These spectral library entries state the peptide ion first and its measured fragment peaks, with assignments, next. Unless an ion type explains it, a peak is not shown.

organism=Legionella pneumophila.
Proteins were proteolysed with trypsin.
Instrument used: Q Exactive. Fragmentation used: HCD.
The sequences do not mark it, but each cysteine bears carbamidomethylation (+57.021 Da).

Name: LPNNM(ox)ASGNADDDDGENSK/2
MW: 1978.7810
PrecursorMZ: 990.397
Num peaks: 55
129.102 18 y1-H2O
130.086 9 y1-NH3
147.113 19 y1
183.149 25 a2
211.144 18 b2
212.103 19 internal PN
216.134 9 y2-H2O
234.145 40 y2
325.187 14 b3
326.146 21 internal PNN
331.161 17 y3-NH3
348.188 50 y3
376.128 11 internal NNM(ox)
411.235 9 a4
422.204 9 b4-NH3
439.230 20 b4
473.181 15 internal PNNM(ox)
522.267 11 b5-CH4SO
534.252 100 y5
544.218 18 internal PNNM(ox)A
569.239 14 b5-NH3
586.265 26 b5
593.304 8 b6-CH4SO
629.307 12 a6
640.275 10 b6-NH3
649.279 57 y6
657.302 27 b6
726.323 9 b7-H2O
744.334 8 b7
764.305 43 y7
879.333 47 y8
901.857 29 y18-CH4SO++
915.397 10 b9
924.851 9 y18-H2O++
925.345 18 y18-NH3++
933.856 76 y18++
958.398 85 p-CH4SO++
981.392 20 p-H2O++
981.886 56 p-NH3++
994.359 44 y9
1065.396 36 y10
1101.465 14 b11
1179.440 18 y11
1216.490 9 b12
1236.460 58 y12
1305.481 8 y13-H2O
1323.493 79 y13
1331.519 9 b13
1382.544 8 b14-CH4SO
1394.530 52 y14
1446.543 13 b14
1477.567 11 y15-CH4SO
1541.565 10 y15
1655.609 13 y16
1769.650 14 y17
Probability: 99%

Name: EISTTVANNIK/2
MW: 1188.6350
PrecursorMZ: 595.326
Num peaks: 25
102.056 7 a1
129.103 29 y1-H2O
130.087 13 y1-NH3
147.113 14 y1
161.092 5 internal ST-CO
171.077 9 internal ST-H2O
173.129 6 internal IS-CO
175.108 12 internal TT-CO
183.113 4 internal IS-H2O
185.092 11 internal TT-H2O
189.087 5 internal ST
201.124 8 internal IS
203.103 9 internal TT
215.140 100 a2
225.124 12 b2-H2O
243.134 17 b2
300.130 6 internal ANN
312.156 13 b3-H2O
374.240 8 y3
488.284 14 y4
559.321 48 y5
658.390 35 y6
759.438 32 y7
860.486 14 y8
947.518 53 y9
Probability: 99%

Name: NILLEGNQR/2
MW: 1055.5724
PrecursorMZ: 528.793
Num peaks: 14
101.071 3 Imm-Q
175.119 8 y1
199.180 30 internal IL-CO
200.139 100 a2
215.139 3 internal LE-CO
227.175 30 internal IL
228.134 50 b2
243.133 3 internal LE
341.218 21 b3
474.242 24 y4
585.275 3 y5-H2O
603.284 39 y5
716.367 58 y6
829.452 84 y7
Probability: 99%